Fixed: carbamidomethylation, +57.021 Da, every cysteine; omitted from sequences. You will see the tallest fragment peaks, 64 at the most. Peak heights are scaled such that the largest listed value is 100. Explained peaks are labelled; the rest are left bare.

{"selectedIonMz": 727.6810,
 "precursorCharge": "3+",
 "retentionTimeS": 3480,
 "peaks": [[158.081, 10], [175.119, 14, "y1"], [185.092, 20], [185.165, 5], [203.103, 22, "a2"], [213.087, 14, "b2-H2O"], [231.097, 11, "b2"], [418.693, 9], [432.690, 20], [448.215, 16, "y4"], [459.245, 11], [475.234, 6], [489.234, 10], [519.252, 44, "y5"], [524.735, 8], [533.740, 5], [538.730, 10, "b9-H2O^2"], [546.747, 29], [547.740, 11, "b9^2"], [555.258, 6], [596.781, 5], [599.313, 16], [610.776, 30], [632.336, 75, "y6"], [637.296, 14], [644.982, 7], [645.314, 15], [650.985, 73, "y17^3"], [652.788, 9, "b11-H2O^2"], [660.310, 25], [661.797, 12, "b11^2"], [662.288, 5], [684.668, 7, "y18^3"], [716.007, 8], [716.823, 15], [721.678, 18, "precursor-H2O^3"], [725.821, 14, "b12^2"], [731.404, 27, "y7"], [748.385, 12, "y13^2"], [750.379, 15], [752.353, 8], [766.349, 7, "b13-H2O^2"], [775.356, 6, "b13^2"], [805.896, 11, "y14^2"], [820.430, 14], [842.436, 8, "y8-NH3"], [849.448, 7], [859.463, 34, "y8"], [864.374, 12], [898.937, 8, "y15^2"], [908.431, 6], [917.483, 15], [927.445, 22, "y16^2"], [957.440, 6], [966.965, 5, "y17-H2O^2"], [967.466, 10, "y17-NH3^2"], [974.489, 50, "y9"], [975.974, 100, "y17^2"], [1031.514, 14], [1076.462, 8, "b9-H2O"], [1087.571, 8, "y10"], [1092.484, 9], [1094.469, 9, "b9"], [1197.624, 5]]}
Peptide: ETPGWDRDHIDQVIASGER
Assignment confidence: 0.99
Mods: none
Matched intensity: 64%
Bond coverage: 14 of 18
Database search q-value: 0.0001

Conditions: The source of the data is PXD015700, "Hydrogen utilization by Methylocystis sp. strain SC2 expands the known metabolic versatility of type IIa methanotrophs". The sample analysed here came from Methylocystis hydrogenophila. Experimental condition: strain: SC2; material: cells. The sample was digested using trypsin. The instrument was Q Exactive.